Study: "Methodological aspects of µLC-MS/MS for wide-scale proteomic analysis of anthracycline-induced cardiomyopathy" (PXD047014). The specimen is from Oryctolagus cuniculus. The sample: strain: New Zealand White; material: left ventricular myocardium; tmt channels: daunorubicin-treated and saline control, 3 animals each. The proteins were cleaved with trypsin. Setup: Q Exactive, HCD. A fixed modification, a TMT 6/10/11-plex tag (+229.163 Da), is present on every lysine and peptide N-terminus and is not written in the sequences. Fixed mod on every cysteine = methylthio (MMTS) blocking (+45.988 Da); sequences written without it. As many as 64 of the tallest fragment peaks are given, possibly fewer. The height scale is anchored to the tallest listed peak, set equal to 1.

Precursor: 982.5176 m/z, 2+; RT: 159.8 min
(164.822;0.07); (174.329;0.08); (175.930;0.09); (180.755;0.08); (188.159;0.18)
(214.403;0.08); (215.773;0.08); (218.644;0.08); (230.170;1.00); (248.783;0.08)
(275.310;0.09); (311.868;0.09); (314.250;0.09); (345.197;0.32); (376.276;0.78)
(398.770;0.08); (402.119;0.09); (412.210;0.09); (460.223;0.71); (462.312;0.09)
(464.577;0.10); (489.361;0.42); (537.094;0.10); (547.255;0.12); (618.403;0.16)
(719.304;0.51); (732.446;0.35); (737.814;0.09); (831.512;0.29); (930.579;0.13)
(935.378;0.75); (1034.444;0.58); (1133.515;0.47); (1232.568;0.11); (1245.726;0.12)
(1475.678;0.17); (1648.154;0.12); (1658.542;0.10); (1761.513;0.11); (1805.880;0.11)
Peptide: DDSGDTDVVVNELK
Probability: 99%
Molecular formula: C77[13C]8H140N18[15N]2O32 | Calculated monoisotopic mass: 1963.0152 Da | Precursor error: +2.8 ppm | Cleavages seen: 11 of 13
Fragment matches: whole tag = 230.170, y1 = 376.276, b7 = 935.378, b2 = 460.223, b8 = 1034.444, b5 = 719.304, b9 = 1133.515, y2 = 489.361, y4 = 732.446, b1 = 345.197, y5 = 831.512, b12 = 1475.678, y3 = 618.403, y6 = 930.579, y9 = 1245.726, b3 = 547.255